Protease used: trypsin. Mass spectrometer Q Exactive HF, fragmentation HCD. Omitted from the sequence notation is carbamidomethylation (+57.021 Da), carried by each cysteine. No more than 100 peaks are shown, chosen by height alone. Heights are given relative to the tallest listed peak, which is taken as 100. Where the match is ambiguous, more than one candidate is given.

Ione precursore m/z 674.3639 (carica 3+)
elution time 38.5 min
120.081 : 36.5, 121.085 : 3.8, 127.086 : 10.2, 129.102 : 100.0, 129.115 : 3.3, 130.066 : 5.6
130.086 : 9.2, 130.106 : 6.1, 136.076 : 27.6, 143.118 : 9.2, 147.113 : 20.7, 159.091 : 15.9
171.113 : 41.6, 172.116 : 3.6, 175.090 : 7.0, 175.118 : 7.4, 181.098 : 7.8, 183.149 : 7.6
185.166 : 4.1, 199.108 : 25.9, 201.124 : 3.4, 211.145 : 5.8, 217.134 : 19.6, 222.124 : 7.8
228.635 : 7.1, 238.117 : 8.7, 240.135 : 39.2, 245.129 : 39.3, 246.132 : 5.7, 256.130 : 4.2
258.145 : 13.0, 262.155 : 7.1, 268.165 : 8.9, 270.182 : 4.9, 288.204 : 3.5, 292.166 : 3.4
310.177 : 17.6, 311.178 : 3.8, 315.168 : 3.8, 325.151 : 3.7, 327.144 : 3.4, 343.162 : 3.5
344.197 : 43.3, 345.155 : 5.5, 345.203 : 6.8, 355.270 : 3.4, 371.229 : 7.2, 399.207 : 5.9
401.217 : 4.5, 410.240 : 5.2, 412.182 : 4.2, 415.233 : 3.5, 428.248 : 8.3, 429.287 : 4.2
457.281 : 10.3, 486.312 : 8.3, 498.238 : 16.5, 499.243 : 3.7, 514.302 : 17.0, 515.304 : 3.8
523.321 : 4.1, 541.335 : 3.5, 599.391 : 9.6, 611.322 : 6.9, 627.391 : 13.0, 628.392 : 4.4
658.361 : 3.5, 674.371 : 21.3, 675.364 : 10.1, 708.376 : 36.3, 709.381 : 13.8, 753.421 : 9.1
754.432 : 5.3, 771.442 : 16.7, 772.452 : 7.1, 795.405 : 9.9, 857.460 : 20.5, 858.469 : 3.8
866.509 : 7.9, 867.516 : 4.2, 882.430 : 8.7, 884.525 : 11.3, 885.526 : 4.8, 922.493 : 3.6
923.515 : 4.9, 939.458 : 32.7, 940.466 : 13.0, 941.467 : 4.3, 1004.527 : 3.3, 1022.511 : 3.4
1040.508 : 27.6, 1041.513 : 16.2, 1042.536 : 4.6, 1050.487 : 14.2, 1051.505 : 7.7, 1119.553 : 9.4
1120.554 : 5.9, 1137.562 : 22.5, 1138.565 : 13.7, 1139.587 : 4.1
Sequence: EKPFVLGLPTGSSPLGMYK [very likely, 95%]
Modified residues: none; Elemental formula: C94H149N21O26S; Error: -0.2 ppm; Intensity explained: 61%; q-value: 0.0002; Observed mass: 2020.070 Da
What each peak is:
m/z 120.081: immonium F
m/z 121.085: immonium F 13C
m/z 129.102: y1-18
m/z 130.086: y1-17
m/z 136.076: immonium Y
m/z 147.113: y1
m/z 238.117: int PTG-18
m/z 240.135: b2-18
m/z 256.130: int PTG
m/z 258.145: b2
m/z 268.165: int GLP
m/z 270.182: int VLG
m/z 292.166: b5-18^2
m/z 310.177: y2
m/z 311.178: y2 13C
m/z 343.162: int PTGS
m/z 344.197: int PFV
m/z 345.203: int PFV 13C
m/z 399.207: int PLGM
m/z 457.281: int PFVL
m/z 498.238: y4
m/z 499.243: y4 13C
m/z 514.302: int PFVLG
m/z 515.304: int PFVLG 13C
m/z 611.322: y5
m/z 627.391: int PFVLGL
m/z 628.392: int PFVLGL 13C
m/z 708.376: y6
m/z 709.381: y6 13C
m/z 753.421: b7-18
m/z 771.442: b7
m/z 772.452: b7 13C
m/z 795.405: y7
m/z 866.509: b8-18
m/z 867.516: b8-18 13C
m/z 882.430: y8
m/z 884.525: b8
m/z 885.526: b8 13C
m/z 939.458: y9
m/z 940.466: y9 13C
m/z 941.467: y9 13C2
m/z 1040.508: y10
m/z 1041.513: y10 13C
m/z 1119.553: y11-18
m/z 1120.554: y11-18 13C
m/z 1137.562: y11
m/z 1138.565: y11 13C